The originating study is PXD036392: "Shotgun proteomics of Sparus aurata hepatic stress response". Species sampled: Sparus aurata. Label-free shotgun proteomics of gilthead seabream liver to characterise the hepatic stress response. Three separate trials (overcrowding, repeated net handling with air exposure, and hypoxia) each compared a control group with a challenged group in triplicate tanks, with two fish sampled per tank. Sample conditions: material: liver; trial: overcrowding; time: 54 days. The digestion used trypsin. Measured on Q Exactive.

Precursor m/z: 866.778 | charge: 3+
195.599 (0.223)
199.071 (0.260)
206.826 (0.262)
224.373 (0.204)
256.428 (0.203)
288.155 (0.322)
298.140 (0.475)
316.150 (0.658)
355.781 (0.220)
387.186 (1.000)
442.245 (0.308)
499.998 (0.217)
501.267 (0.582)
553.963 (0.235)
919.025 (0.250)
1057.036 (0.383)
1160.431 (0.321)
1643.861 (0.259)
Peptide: [Acetyl]-SSVAVLTQESFNEHRSGLLPEQK (0.60)
Measured neutral mass: 2597.312 Da
Peak identities: b2-H2O (199.071) | a3 (288.155) | b3-H2O (298.140) | b3 (316.150) | b4 (387.186) | y4 (501.267) | y18²⁺ (1057.036)